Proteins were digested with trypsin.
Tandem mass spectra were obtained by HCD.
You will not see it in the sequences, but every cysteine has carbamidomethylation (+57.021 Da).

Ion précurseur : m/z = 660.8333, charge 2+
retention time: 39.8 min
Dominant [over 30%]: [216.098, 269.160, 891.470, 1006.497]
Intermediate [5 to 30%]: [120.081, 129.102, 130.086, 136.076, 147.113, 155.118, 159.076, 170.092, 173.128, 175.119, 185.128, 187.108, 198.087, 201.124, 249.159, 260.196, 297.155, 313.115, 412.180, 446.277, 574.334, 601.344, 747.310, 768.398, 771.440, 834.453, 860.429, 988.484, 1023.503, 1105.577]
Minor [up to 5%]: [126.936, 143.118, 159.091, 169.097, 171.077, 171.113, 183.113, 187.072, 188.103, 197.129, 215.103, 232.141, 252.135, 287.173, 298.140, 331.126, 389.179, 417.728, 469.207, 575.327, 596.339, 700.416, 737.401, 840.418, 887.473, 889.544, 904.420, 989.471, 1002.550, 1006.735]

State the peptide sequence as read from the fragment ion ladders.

From precursor m/z 660.8333 and charge 2+, the neutral mass comes to 1319.652 Da.

y ladder, starting at 19.018 for water plus a proton, read from the C-terminus:
y1 147.113: +128.095 = K
y2 260.196: +113.083 = L/I
y3 446.277: +186.081 = W
y4 574.334: +128.057 = Q
y5 737.401: +163.067 = Y
y6 834.453: +97.052 = P
y7 891.470: +57.017 = G
y8 1006.497: +115.027 = D
y9 1105.577: +99.080 = V
Step from the final y ion to the whole peptide (MH+): 215.08 = a gap that may be N + T, or Q + S (this step gives no order)

Together the steps give {215.08}VDGPYQWLK, with each open stretch written as its mass. I and L are not distinguished.

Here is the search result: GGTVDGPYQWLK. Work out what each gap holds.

GGT weighs 215.091, for the gap of 215.08.
Total: 1319.651 Da calculated, 1319.652 Da from the precursor.

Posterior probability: 99%
Peaks accounted for: 129.102 (y1-H2O), 130.086 (y1-NH3), 136.076 (imm. Y), 147.113 (y1), 159.076 (internal GT), 159.091 (imm. W), 173.128 (internal TV-CO), 183.113 (internal TV-H2O), 187.108 (internal VD-CO), 188.103 (a3), 198.087 (b3-H2O), 201.124 (internal TV), 215.103 (internal VD), 216.098 (b3), 260.196 (y2), 297.155 (b4-H2O), 389.179 (internal PYQ), 412.180 (b5-H2O), 417.728 (y6++), 446.277 (y3), 469.207 (b6-H2O), 574.334 (y4), 737.401 (y5), 834.453 (y6), 891.470 (y7), 988.484 (y8-H2O), 989.471 (y8-NH3), 1006.497 (y8), 1105.577 (y9)